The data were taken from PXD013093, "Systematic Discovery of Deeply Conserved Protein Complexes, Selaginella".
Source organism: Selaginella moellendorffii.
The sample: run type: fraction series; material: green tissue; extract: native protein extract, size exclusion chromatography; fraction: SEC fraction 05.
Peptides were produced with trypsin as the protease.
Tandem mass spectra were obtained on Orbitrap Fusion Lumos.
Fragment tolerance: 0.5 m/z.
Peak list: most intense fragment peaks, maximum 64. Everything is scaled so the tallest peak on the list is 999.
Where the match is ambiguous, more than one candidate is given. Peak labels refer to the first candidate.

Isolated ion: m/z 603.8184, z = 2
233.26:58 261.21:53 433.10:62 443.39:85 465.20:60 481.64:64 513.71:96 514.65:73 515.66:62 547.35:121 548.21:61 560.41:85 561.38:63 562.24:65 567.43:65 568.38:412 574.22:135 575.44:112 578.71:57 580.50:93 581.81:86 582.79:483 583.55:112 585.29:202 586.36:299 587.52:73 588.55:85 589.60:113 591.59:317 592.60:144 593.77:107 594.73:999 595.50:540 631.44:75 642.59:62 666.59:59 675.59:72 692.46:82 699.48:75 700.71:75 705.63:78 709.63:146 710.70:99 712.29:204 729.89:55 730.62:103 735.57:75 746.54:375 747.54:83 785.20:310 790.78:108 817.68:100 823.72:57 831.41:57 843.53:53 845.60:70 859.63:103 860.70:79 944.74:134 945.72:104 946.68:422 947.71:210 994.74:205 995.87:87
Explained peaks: 560.41: y5, 746.54: y6, 859.63: y7, 946.68: y8, 547.35: y9(2+), 261.21: b2, 443.39: b4-H2O, 843.53: b7-NH3, 233.26: a2, 594.73: parent-H2O(2+), 747.54: y6 M+1, 947.71: y8 M+1
Top candidate: IFSIWNVDGR, confident
Modifications: none | Calculated monoisotopic mass: 1205.6193 Da | Error: +2.4 ppm | Cleavages seen: 5 of 9 | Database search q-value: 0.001 | Measured neutral mass: 1205.622 Da | Residues the ladder does not order: N6-R10